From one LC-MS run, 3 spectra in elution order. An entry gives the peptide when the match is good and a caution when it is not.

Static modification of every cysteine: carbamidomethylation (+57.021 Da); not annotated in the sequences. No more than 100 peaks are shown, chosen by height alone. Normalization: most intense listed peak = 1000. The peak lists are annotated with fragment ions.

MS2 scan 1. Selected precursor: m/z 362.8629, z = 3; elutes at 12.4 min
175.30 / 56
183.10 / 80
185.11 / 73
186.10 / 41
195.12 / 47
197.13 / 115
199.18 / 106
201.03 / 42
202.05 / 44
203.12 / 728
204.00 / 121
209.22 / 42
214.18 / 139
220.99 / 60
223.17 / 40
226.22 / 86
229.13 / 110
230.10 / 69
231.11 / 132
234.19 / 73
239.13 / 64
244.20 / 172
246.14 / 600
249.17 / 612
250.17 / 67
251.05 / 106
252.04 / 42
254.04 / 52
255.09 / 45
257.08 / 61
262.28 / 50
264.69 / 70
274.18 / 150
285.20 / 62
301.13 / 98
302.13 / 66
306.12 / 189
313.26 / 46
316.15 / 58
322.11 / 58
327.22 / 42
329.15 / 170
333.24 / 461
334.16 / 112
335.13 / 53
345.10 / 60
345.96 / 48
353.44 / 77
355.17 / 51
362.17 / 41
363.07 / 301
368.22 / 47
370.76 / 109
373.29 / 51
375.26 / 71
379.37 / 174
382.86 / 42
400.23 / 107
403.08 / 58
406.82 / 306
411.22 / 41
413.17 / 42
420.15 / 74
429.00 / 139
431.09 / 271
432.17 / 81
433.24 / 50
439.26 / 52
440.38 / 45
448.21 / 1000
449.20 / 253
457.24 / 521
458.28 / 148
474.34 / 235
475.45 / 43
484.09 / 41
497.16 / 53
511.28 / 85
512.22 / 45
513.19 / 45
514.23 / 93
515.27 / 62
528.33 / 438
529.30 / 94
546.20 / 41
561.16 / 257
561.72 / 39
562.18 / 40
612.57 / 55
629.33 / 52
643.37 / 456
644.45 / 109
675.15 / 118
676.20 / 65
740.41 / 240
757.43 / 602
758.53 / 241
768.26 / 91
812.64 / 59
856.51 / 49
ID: no peptide assigned

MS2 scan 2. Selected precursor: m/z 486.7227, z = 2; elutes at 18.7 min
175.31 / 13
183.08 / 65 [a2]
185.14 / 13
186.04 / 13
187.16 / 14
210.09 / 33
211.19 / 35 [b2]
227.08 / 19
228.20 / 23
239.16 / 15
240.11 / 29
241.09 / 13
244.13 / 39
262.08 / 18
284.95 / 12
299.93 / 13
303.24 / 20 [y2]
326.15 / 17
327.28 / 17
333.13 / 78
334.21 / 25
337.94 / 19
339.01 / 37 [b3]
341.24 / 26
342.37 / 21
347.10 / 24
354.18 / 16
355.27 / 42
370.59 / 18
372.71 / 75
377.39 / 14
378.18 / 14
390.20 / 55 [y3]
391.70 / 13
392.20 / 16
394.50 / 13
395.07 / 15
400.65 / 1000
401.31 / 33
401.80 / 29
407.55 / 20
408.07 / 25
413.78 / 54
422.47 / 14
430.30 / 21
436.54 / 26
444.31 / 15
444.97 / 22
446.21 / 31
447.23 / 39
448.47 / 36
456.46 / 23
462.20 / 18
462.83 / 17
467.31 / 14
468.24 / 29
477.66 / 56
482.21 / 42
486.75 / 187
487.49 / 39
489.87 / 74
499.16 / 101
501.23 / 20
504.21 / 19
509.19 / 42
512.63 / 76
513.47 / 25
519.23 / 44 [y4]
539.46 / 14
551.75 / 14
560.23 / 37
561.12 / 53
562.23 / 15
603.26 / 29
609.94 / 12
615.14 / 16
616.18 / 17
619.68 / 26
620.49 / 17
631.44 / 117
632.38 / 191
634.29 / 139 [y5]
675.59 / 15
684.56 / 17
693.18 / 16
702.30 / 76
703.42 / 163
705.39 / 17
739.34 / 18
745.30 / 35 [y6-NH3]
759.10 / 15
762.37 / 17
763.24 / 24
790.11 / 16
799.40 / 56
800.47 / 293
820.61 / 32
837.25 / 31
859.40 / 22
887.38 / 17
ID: (-17.03)-QVQDESQR, 85%

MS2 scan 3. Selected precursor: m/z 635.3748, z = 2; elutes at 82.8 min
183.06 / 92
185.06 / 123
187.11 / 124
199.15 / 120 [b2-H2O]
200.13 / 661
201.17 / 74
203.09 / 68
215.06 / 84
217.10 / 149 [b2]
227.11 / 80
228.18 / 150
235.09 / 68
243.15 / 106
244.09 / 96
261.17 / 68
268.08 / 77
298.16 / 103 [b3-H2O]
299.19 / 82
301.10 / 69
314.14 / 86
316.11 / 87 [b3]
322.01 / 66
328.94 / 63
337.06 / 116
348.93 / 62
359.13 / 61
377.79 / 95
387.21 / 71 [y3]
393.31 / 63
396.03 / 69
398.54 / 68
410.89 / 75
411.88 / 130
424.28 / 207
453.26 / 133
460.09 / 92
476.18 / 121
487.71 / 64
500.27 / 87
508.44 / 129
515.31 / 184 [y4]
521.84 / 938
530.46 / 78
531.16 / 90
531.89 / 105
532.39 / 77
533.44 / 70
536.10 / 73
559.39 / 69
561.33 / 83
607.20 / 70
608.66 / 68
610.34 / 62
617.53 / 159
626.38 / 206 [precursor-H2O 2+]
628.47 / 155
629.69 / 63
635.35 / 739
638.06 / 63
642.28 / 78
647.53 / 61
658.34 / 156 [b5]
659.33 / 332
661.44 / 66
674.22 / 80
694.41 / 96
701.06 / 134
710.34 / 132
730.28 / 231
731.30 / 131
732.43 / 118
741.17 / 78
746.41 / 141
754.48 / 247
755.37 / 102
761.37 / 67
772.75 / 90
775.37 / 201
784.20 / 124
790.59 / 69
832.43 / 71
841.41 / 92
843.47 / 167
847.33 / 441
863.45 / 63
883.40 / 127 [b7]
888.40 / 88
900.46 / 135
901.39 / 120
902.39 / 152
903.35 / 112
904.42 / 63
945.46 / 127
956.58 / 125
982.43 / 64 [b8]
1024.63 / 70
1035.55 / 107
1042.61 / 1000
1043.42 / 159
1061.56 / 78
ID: SEVWRPKVIR, 55%

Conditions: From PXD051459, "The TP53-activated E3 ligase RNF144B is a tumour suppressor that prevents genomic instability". Source organism: Mus musculus. Conditions of this sample: material: oncogene-expressing (E1A, HRas G12V) mouse embryonic fibroblasts; genotype: Rnf144b knockdown (shRNA); medium: DMEM with 10% FBS. Proteins were proteolysed with trypsin. The mass spectrometer used was Orbitrap Eclipse, with HCD as the fragmentation method. MS2 resolution: low (0.5 m/z tolerance).